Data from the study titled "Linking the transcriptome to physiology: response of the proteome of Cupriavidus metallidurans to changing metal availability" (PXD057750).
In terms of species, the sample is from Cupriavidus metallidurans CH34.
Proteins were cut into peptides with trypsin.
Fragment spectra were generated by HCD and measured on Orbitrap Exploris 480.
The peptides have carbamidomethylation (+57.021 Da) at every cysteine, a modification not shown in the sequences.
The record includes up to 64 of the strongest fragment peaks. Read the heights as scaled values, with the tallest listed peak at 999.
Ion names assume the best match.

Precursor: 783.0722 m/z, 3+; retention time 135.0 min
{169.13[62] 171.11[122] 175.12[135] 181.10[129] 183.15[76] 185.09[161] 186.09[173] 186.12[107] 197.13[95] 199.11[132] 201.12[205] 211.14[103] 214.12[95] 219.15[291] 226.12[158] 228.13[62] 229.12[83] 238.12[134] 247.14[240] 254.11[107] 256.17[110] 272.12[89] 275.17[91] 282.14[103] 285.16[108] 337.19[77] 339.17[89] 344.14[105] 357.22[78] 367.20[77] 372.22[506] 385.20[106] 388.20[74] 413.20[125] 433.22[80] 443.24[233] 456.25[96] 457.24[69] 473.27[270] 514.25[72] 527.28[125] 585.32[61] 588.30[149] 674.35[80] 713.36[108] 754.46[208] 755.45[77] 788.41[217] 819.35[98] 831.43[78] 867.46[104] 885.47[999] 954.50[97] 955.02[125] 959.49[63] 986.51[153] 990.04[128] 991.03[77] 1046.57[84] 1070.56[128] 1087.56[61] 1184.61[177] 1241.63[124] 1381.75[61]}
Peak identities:
y2: 275.17
y3: 372.22
y4: 473.27
y5: 588.30
y7: 788.41
y8: 885.47
y8^2: 443.24
y9: 986.51
y10: 1087.56
y11: 1184.61
y12: 1241.63
b2: 247.14
b3: 433.22
b9: 959.49
y4-NH3: 456.25
y4-H2O^2: 228.13
y8-H2O: 867.46
a2: 219.15
int(PT-CO): 171.11
int(PT-H2O): 181.10
int(PS): 185.09
int(PT): 199.11
int(SI): 201.12
int(PQ): 226.12
int(ID): 229.12
int(PSS-H2O): 254.11
int(IAA): 256.17
int(PSS): 272.12
int(PSID): 413.20
int(PSIDT): 514.25
int(PSSIAA): 527.28
Peptide: VFWPSSIAAFGPTTPSIDTPQK (confidence 99%)
Mods: none; Molecular formula: C110H163N25O32; Calculated monoisotopic mass: 2346.1896 Da; Mass error: +2.2 ppm; Backbone bonds with an ion: 13 of 21; Protein match: NAD-dependent epimerase/dehydratase (Rmet_4804, Q1LDW0); Protein positions: 117-138; Taxon: Cupriavidus metallidurans; Measured neutral mass: 2346.195 Da; Order not fixed by the main ion series: V1-F2, P4-A9, S16-I17, Q21-K22